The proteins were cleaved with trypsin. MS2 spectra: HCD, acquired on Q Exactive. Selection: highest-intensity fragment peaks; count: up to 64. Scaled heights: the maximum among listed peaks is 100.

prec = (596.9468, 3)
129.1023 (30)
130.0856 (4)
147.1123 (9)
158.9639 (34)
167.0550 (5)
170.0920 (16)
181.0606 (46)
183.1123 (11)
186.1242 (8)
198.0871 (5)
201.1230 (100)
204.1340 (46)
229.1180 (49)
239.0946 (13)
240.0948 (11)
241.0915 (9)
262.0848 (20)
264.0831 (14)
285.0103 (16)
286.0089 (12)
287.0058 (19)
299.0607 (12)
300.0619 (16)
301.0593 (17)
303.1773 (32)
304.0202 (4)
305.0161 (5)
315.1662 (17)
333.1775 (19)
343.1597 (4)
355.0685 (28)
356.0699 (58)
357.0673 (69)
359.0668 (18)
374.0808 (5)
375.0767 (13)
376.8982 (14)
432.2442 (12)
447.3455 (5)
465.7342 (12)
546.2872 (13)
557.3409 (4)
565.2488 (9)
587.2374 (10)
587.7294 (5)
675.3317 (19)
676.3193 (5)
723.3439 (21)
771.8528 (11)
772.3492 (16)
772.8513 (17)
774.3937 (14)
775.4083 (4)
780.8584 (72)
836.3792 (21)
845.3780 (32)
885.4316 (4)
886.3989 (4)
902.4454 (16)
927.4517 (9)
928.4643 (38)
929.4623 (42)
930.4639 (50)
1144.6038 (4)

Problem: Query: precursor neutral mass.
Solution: 1787.819 Da. Working: subtract the proton mass 1.00728 from the m/z, then multiply by 3.

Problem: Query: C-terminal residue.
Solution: K (lysine).

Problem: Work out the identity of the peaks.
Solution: y1 = 147.11, y2 = 204.13, y3 = 333.18, y4 = 432.24, y5 = 546.29, y6 = 675.33, y7 = 774.39, y8 = 902.45, y10 = 1144.60, y13²⁺ = 723.34, y14²⁺ = 780.86, y15²⁺ = 845.38, b2 = 229.12, y1-H2O = 129.10, y1-NH3 = 130.09, y2-H2O = 186.12, y3-H2O = 315.17, y8-NH3 = 885.43, y14-H2O²⁺ = 771.85, y14-NH3²⁺ = 772.35, y15-H2O²⁺ = 836.38, a2 = 201.12, int. VEN = 343.16, y14-NH3²⁺ iso1 = 772.85

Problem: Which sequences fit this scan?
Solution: VEN(+0.98)GDENKQVENVEGK - 98%

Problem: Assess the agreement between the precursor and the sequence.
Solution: Theory gives m/z 596.9464; the error is then +0.7 ppm.

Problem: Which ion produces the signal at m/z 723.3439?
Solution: The peak at m/z 723.3439 is the ion y13²⁺, which here means the last 13 residues (GDENKQVENVEGK), charge 2+.

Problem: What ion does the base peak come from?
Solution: Identity of m/z 201.1230: a2 - the first 2 residues (VE), charge 1+, minus CO.